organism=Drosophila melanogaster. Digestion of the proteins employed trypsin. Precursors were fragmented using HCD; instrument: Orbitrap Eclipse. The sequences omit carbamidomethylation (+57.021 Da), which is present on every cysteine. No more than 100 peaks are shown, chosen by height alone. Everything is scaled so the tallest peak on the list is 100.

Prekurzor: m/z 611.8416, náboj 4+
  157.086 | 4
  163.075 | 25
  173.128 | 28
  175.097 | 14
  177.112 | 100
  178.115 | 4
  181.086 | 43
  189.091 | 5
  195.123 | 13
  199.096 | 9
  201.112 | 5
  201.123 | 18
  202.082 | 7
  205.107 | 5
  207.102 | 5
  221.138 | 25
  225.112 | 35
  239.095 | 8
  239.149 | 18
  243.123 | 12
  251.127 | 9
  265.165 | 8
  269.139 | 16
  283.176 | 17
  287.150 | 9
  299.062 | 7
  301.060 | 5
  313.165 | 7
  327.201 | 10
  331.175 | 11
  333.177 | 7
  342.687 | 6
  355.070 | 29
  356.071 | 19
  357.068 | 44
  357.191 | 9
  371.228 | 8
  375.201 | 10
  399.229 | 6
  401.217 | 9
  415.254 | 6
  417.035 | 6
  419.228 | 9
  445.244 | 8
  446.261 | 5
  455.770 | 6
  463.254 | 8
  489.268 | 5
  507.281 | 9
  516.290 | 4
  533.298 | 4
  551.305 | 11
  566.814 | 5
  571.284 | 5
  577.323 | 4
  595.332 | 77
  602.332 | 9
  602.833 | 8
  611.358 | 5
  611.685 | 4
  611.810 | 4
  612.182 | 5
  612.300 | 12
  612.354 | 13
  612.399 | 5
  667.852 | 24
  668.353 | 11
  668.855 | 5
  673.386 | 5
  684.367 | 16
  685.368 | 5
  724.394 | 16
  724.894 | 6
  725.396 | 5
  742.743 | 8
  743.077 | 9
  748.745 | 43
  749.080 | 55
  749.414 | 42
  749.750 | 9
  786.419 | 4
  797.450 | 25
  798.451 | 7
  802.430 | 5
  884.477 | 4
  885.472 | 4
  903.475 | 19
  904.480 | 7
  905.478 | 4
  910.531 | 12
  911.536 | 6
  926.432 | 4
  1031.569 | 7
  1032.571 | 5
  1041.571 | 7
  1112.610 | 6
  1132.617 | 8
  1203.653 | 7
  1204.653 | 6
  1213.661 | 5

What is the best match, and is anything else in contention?
VTPSRTEIIIMATKTQ[Deamidated]QVLGEK
Assignment confidence: probable, 95%
Competing matches: VTPSRTEIIIMATKTQQ[Deamidated]VLGEK (outside chance, 5%)
The site of the modification is ambiguous.

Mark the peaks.
173.128 -> a2, 201.123 -> b2, 313.165 -> b6-NH3++, 333.177 -> y3, 446.261 -> y4, 507.281 -> y9-H2O++, 516.290 -> y9++, 566.814 -> y10++, 571.284 -> int(PSRTE), 602.332 -> y11++, 602.833 -> y11++ iso1, 667.852 -> y12++, 668.353 -> y12++ iso1, 668.855 -> y12++ iso2, 673.386 -> y6, 684.367 -> int(PSRTEI), 685.368 -> int(PSRTEI) iso1, 724.394 -> y13++, 724.894 -> y13++ iso1, 725.396 -> y13++ iso2, 748.745 -> y20+++, 749.080 -> y20+++ iso1, 749.414 -> y20+++ iso2, 749.750 -> y20+++ iso3, 802.430 -> y7, 884.477 -> b8, 885.472 -> y8-H2O, 903.475 -> y8, 904.480 -> y8 iso1, 905.478 -> y8 iso2, 1031.569 -> y9, 1032.571 -> y9 iso1, 1132.617 -> y10, 1203.653 -> y11, 1204.653 -> y11 iso1

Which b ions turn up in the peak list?
b2 and b8.

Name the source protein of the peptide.
Small ribosomal subunit protein uS3 (RpS3, Q06559), residues 43 to 64; the same sequence is also encoded elsewhere (other genes: 1).

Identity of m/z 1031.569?
The peak at m/z 1031.569 is y9: the last 9 residues (KTQQVLGEK), charge 1+.